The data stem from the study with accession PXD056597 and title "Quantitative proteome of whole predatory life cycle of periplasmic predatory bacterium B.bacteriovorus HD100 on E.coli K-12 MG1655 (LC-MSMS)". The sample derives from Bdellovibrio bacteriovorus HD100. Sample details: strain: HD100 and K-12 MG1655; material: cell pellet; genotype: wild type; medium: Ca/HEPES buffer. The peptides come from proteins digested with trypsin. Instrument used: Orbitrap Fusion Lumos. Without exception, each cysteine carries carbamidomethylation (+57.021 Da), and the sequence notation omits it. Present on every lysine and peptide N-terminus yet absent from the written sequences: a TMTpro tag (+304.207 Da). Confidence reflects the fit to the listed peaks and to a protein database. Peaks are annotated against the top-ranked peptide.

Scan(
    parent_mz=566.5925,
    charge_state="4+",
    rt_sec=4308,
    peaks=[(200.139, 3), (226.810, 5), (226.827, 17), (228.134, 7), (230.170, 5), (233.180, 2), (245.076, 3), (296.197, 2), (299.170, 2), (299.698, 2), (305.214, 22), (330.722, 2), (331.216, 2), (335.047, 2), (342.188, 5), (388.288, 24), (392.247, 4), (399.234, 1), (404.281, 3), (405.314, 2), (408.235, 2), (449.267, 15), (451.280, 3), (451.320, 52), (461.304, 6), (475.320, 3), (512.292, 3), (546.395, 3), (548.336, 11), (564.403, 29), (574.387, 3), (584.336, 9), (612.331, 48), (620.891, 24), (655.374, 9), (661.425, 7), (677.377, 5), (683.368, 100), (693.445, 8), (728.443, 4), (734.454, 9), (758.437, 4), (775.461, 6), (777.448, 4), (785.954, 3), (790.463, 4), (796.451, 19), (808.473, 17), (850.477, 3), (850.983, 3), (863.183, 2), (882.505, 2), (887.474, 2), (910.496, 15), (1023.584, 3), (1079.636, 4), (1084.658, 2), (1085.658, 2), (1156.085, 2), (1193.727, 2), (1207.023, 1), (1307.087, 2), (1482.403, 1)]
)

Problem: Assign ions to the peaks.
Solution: 200.139 -> int. LN-28, 228.134 -> int. LN, 245.076 -> int. DE, 299.170 -> int. ALN, 305.214 -> tag ion, 392.247 -> b1, 449.267 -> b2, 451.320 -> y1, 546.395 -> y2-18, 548.336 -> int. KD, 564.403 -> y2, 584.336 -> a3, 612.331 -> b3, 620.891 -> y5(2+), 655.374 -> a4, 677.377 -> int. KDE, 683.368 -> b4, 693.445 -> y3, 728.443 -> b8(2+), 734.454 -> y7(2+), 775.461 -> int. NLKD, 777.448 -> b9-17(2+), 785.954 -> b9(2+), 790.463 -> y4-18, 796.451 -> b5, 808.473 -> y4, 850.477 -> b10(2+), 850.983 -> b10(2+) 13C, 882.505 -> a6, 910.496 -> b6, 1023.584 -> b7

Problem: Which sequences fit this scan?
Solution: SGYALNLKDELK
Reliability: 0.99
Next best: none

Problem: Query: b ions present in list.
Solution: b1, b2, b3, b4, b5, b6, b7, b8, b9 and b10.

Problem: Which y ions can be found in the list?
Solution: y1, y2, y3, y4, y5 and y7.